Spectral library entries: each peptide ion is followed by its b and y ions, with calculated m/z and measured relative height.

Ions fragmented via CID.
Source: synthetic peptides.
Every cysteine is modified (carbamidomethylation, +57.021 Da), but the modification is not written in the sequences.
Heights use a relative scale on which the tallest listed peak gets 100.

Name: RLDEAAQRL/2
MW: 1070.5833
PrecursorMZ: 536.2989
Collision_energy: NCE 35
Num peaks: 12
270.192 12 b2
385.219 100 b3
470.752 46 b8^2
487.299 4 y4
514.262 38 b4
558.336 38 y5
585.299 17 b5
656.336 21 b6
687.378 100 y6
784.395 25 b7
802.405 17 y7
915.489 8 y8

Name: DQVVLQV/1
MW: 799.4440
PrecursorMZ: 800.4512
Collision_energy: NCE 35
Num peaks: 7
246.145 2 y2
343.161 11 b3
359.229 7 y3
442.230 12 b4
555.314 68 b5
683.372 100 b6
685.424 1 y6

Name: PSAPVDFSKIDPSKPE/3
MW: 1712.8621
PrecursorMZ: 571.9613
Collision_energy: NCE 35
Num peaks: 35
185.092 6 b2
245.113 44 y2
256.129 14 b3
279.150 6 y5^2
336.664 1 y6^2
353.182 3 b4
373.208 6 y3
393.206 1 y7^2
452.250 10 b5
457.253 8 y8^2
460.240 4 y4
465.240 3 b9^2
500.769 7 y9^2
521.782 10 b10^2
557.293 100 y5
579.295 27 b11^2
627.822 1 b12^2
631.817 13 y11^2
671.338 4 b13^2
672.320 27 y6
681.351 6 y12^2
714.346 7 b7
729.877 90 y13^2
735.385 65 b14^2
765.396 99 y14^2
783.912 18 b15^2
785.404 23 y7
801.378 10 b8
808.912 82 y15^2
913.499 3 y8
929.473 11 b9
1000.531 3 y9
1042.557 3 b10
1147.599 1 y10
1157.584 10 b11

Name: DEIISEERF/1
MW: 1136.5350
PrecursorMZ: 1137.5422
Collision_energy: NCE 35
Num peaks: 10
322.187 2 y2
358.161 2 b3
451.230 13 y3
471.245 1 b4
580.273 1 y4
667.305 3 y5
780.389 3 y6
893.473 43 y7
972.463 15 b8
1022.515 100 y8

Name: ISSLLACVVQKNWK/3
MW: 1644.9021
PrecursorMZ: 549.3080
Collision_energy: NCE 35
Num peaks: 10
201.123 7 b2
401.239 2 b4
514.324 2 b5
531.282 4 y8^2
566.800 14 y9^2
623.342 32 y10^2
679.884 11 y11^2
723.400 100 y12^2
750.406 2 b13^2
766.916 48 y13^2

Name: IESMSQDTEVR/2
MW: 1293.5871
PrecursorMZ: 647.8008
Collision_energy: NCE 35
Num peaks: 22
243.134 20 b2
274.187 9 y2
330.166 13 b3
403.230 7 y3
417.701 2 y7^2
461.206 4 b4
483.221 3 y8^2
504.278 13 y4
526.737 18 y9^2
548.238 6 b5
591.259 9 y10^2
619.305 29 y5
676.297 4 b6
747.363 20 y6
791.324 8 b7
834.395 52 y7
892.372 2 b8
965.436 15 y8
1021.414 8 b9
1052.468 100 y9
1120.483 7 b10
1181.510 3 y10

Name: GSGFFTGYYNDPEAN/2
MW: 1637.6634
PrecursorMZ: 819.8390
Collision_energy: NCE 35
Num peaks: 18
349.151 20 b4
430.193 73 y4
496.219 59 b5
545.220 45 y5
597.267 41 b6
654.288 18 b7
659.263 43 y6
980.415 59 b9
985.390 23 y8
1042.411 55 y9
1094.458 57 b10
1143.459 75 y10
1209.485 100 b11
1290.527 25 y11
1306.537 5 b12
1435.580 32 b13
1437.596 14 y12
1506.617 30 b14

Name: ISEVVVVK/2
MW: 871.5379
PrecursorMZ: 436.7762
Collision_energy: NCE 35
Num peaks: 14
147.113 3 y1
201.123 33 b2
246.181 5 y2
330.166 3 b3
345.250 6 y3
380.234 2 y7^2
429.234 4 b4
444.318 8 y4
528.303 3 b5
543.386 21 y5
627.371 4 b6
672.429 100 y6
726.440 4 b7
759.461 61 y7

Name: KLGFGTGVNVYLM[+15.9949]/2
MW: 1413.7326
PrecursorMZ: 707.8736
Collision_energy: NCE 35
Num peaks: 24
242.186 2 b2
279.137 40 y2
299.208 1 b3
442.201 51 y3
446.276 6 b4
487.277 2 b10^2
503.298 4 b5
541.269 10 y4
568.809 8 b11^2
604.345 13 b6
625.351 17 b12^2
655.312 22 y5
661.367 4 b7
754.380 3 y6
760.435 32 b8
811.402 10 y7
874.478 15 b9
912.450 5 y8
969.471 12 y9
973.547 100 b10
1116.539 4 y10
1136.610 83 b11
1173.561 7 y11
1249.694 90 b12

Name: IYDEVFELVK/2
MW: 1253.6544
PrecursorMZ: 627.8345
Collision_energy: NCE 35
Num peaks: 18
246.181 3 y2
277.155 19 b2
359.265 4 y3
392.182 8 b3
488.308 13 y4
489.761 5 y8^2
521.224 8 b4
571.292 7 y9^2
620.293 8 b5
635.376 24 y5
734.445 16 y6
767.361 6 b6
863.487 15 y7
896.404 4 b7
978.514 100 y8
1009.488 5 b8
1108.556 16 b9
1141.578 9 y9

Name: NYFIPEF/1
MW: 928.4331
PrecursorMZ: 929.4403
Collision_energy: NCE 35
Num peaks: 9
278.114 8 b2
392.182 76 y3
425.182 98 b3
505.266 11 y4
538.266 100 b4
635.319 3 b5
652.334 3 y5
764.361 15 b6
815.397 4 y6